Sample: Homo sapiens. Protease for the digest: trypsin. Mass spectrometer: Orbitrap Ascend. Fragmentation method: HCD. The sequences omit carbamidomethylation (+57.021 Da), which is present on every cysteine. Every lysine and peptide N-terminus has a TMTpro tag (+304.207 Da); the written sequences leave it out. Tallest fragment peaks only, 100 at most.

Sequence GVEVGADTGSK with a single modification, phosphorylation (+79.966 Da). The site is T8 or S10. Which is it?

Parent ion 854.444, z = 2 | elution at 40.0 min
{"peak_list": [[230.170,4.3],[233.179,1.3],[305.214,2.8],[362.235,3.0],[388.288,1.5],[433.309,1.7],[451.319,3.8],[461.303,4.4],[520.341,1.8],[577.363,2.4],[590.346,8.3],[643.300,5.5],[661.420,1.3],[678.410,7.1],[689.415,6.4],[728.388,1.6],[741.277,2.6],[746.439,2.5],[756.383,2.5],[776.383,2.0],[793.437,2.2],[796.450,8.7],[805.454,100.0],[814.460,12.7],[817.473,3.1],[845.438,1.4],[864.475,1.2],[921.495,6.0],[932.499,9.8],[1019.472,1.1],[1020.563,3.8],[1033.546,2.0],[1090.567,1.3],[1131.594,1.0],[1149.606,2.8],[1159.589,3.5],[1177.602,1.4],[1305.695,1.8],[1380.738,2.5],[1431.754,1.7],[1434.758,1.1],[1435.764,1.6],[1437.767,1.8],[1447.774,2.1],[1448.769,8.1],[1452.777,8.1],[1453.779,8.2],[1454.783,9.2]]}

On the basis of b(8) at 1033.546 and b(9) at 1090.567, the site that fits is S10, not T8. GVEVGADTGS(ph)K, with S10 as the site.

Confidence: 99%
Peak assignments: 451.319 is y(1) | 776.383 is y(4) | 1019.472 is y(7) | 362.235 is b(1) | 461.303 is b(2) | 590.346 is b(3) | 689.415 is b(4) | 746.439 is b(5) | 817.473 is b(6) | 932.499 is b(7) | 1033.546 is b(8) | 1090.567 is b(9) | 520.341 is y(2)-H3PO4 | 577.363 is y(3)-H3PO4 | 678.410 is y(4)-H3PO4 | 793.437 is y(5)-H3PO4 | 864.475 is y(6)-H3PO4 | 921.495 is y(7)-H3PO4 | 1020.563 is y(8)-H3PO4 | 1149.606 is y(9)-H3PO4 | 1159.589 is b(10)-H3PO4 | 433.309 is a(2) | 661.420 is a(4) | 805.454 is precursor-H3PO4++ | 845.438 is precursor-H2O++ | 305.214 is tag ion